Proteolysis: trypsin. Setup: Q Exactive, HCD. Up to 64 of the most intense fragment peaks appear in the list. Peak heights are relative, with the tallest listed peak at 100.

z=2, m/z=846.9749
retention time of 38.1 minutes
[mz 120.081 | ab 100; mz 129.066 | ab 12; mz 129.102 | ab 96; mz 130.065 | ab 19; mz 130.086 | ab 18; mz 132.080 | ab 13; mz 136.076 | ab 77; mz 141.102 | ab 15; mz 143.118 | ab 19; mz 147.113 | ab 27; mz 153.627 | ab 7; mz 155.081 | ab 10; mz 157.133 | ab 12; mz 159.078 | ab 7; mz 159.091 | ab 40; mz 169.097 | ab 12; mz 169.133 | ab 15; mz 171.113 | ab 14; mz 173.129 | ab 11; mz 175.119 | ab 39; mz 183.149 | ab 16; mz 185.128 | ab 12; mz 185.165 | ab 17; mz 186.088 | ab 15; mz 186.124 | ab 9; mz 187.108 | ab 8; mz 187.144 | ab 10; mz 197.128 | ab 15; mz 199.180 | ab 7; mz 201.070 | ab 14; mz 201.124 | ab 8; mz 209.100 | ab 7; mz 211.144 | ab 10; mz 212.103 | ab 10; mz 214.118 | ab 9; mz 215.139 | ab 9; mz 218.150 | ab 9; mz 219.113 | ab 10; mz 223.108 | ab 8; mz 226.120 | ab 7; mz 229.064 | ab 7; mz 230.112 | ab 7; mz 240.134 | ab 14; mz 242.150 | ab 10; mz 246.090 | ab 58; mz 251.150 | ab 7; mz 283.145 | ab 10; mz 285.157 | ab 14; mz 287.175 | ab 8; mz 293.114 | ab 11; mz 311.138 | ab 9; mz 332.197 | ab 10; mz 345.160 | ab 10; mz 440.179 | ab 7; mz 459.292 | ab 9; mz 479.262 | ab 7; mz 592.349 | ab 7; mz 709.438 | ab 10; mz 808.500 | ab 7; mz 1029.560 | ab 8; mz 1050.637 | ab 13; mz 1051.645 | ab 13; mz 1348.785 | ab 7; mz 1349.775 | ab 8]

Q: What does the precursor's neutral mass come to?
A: 1691.935 Da, which is the difference m/z − 1.00728 multiplied by 2.

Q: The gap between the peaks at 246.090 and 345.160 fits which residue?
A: With a residue mass of 99.068, valine (V) matches the gap of 99.070.

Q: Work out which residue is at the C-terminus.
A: K (lysine).

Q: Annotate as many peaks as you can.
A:
ion	m/z
y1 +K	147.113
y2 +A	218.150
y5 +GLA	459.292
y7 +HL	709.438
y8 +V	808.500
y10 +LE	1050.637
y13 +GQI	1348.785
b2 +MN	246.090
b3 +V	345.160
y1-H2O	129.102
y1-NH3	130.086
y2-NH3	201.124
b2-NH3	229.064
y10 M+1	1051.645

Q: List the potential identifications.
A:
1) MNVGQILEVHLGLAAK	99%

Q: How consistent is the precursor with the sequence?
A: The error is -2.4 ppm, given a calculated m/z of 846.9769.